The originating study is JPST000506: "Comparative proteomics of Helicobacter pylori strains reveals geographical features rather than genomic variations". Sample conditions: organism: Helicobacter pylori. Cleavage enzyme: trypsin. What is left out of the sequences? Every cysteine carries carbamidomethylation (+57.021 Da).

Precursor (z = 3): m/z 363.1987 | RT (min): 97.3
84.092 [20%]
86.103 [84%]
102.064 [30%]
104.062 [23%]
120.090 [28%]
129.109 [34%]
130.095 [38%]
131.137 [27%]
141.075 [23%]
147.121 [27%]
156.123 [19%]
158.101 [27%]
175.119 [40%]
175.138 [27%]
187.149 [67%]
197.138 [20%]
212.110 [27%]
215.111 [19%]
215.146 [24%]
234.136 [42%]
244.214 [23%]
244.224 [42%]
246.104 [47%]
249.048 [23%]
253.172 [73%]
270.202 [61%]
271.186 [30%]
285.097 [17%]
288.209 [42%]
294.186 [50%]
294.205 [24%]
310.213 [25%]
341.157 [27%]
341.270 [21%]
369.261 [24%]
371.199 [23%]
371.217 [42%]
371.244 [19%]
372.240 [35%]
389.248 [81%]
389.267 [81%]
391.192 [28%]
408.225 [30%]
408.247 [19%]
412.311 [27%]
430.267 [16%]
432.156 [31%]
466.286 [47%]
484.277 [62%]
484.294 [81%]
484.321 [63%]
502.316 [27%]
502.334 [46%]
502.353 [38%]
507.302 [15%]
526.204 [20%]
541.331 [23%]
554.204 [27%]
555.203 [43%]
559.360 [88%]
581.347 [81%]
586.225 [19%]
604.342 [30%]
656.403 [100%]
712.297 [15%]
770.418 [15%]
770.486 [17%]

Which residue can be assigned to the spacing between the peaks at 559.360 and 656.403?
Gap of 97.043 observed, consistent with residue mass 97.053 for proline (P).

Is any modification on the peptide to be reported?
No, there is none to report.

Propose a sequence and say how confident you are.
GEMNPGITLR - 98%

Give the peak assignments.
175.12 → y(1)
389.25 → y(3)
502.33 → y(4)
559.36 → y(5)
656.40 → y(6)
432.16 → b(4)
586.23 → b(6)
371.24 → y(3)-H2O
484.32 → y(4)-H2O

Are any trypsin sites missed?
No missed cleavages.

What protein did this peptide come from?
Aconitate hydratase B (acnB, P56418, Helicobacter pylori), residues 529 to 538.

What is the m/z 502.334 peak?
You are looking at y(4) at m/z 502.334, which corresponds to the last 4 residues (ITLR), charge 1+.